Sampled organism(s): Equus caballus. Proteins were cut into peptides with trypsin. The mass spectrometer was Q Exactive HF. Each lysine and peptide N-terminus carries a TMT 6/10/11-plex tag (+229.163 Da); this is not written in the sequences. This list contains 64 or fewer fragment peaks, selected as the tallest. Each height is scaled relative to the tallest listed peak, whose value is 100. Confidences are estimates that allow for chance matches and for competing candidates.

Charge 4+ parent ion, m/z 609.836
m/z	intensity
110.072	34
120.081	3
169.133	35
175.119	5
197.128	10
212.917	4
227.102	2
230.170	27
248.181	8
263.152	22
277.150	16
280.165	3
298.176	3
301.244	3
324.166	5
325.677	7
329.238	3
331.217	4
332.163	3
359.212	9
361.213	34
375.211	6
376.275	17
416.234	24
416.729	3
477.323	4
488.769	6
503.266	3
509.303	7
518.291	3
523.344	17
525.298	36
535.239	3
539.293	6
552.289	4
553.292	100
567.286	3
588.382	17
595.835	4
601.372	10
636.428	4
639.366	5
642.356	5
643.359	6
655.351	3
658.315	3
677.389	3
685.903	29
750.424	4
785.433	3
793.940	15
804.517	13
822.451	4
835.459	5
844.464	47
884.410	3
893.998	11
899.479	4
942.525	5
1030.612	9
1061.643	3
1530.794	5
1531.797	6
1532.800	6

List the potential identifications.
EGHPVTSEPSRPEPAIFK
Assignment confidence: 99%
Alternatives: none

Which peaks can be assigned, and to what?
376.275  y(1)
523.344  y(2)
636.428  y(3)
804.517  y(5)
1030.612  y(7)
685.903  y(10)++
750.424  y(11)++
793.940  y(12)++
844.464  y(13)++
893.998  y(14)++
942.525  y(15)++
359.212  b(1)
416.234  b(2)
553.292  b(3)
277.150  b(3)++
325.677  b(4)++
375.211  b(5)++
677.389  y(10)-NH3++
785.433  y(12)-NH3++
835.459  y(13)-H2O++
416.729  b(6)-H2O++
331.217  a(1)
525.298  a(3)
169.133  internal PV-CO
197.128  internal PV
227.102  internal EP
280.165  internal PVT-H2O
298.176  internal PVT
567.286  internal PSRPE
110.072  Imm-H
120.081  Imm-F
230.170  whole tag